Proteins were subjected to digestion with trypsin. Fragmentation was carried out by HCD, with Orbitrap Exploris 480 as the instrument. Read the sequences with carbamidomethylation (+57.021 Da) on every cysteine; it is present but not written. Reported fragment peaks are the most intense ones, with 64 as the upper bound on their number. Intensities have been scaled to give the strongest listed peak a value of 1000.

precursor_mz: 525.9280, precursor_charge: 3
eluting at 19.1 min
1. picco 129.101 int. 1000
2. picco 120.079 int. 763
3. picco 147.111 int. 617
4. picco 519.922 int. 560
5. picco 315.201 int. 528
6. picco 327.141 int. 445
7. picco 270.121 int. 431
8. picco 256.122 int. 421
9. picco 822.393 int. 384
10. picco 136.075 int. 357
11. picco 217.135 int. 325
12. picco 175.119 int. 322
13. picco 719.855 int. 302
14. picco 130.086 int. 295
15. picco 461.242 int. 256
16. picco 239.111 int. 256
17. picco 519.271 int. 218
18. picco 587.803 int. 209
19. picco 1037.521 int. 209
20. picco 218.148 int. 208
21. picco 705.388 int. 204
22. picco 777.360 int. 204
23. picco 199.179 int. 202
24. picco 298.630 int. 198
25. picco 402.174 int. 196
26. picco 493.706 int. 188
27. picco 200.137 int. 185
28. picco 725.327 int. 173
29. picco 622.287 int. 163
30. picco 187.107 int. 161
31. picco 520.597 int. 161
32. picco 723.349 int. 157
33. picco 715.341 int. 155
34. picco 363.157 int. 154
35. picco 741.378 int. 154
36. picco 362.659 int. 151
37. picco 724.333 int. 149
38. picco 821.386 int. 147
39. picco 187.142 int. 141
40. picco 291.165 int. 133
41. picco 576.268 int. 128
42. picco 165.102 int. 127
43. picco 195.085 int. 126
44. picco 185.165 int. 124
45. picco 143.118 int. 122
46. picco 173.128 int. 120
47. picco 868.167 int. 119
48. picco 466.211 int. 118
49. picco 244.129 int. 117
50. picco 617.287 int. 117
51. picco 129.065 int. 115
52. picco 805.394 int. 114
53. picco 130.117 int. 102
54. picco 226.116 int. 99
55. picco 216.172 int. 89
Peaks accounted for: 147.11: y1 +K, 218.15: y2 +A, 315.20: y3 +P, 705.39: y6 +DKF, 519.27: y10^2, 587.80: y11^2 +H, 719.86: y13^2 +TY, 239.11: b2 +HT, 402.17: b3 +Y, 270.12: b4^2 +H, 298.63: b5^2 +G, 327.14: b6^2 +G, 362.66: b7^2 +A, 493.71: b9^2 +FD, 129.10: y1-18, 130.09: y1-17, 200.14: y2-18, 622.29: b11-18^2, 519.92: p-18^3, 129.07: internal-GA, 195.09: internal-HG, 244.13: internal-DK, 120.08: Imm-F, 136.08: Imm-Y
Likeliest peptide: HTYHGGAFDKFPAK - 99%
Modifications: none
Precursor error: -0.5 ppm
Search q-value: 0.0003
Observed mass: 1574.762 Da